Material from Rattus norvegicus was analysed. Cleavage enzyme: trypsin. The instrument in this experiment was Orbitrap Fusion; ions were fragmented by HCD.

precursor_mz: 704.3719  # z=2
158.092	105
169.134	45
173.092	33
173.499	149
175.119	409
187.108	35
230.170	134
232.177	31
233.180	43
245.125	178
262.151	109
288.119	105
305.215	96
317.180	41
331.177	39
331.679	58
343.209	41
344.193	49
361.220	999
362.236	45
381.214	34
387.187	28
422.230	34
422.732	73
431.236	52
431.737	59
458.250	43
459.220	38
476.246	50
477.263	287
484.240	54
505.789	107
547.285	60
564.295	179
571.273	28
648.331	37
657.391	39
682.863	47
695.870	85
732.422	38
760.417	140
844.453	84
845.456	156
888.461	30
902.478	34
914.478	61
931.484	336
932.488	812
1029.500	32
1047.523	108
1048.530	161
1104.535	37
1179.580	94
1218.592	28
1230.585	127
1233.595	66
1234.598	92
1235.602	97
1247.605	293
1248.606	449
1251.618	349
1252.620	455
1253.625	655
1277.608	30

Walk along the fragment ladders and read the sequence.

Precursor: m/z 704.3719; charge: 2+; neutral mass: 1406.729 Da.

y ladder as read from the C-terminus, with water plus a proton (19.018) as the base:
y1 175.119: +156.101 = R
y2 262.151: +87.032 = S
y3 361.220: +99.069 = V
y4 476.246: +115.026 = D
y5 547.285: +71.039 = A
y6 648.331: +101.046 = T
y8 844.453: +196.122 = a gap that may be P + V (this step gives no order)
y9 931.484: +87.031 = S
Last y ion to whole peptide (MH+): 476.25 = a gap that may be D + G, after taking off the terminal +304.21 (this step gives no order)

b ions, from the N-terminus, starting at a proton (1.007):
b1 362.236: +361.229 = G with the terminal +304.21
b2 477.263: +115.027 = D
b3 564.295: +87.032 = S
b5 760.417: +196.122 = a gap that may be P + V (this step gives no order)
b? 1047.523: +287.106 = an open gap
Step from the last b ion to MH+ less water: 342.20 = an open gap

These steps get as far as (+304.21)-GDS[196.122]TADVSR, leaving the gaps open.

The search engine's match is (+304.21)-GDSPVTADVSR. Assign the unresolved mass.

PV weighs 196.121, for the gap of 196.122.
Peptide mass: 1406.733 Da (calculated).

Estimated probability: 0.99
Annotated peaks: y(1)-NH3 158.092, TA internal 173.092, y(1) 175.119, VS internal 187.108, y(2)-NH3 245.125, y(2) 262.151, TAD internal 288.119, cleaved tag 305.215, y(3)-H2O 343.209, y(3)-NH3 344.193, y(3) 361.220, b(1) 362.236, VTAD internal 387.187, y(8) 2+ 422.732, y(4)-NH3 459.220, y(4) 476.246, b(2) 477.263, PVTAD internal 484.240, y(5) 547.285, b(3) 564.295, y(6) 648.331, a(5) 732.422, b(5) 760.417, y(8) 844.453, y(9) 931.484, b(8) 1047.523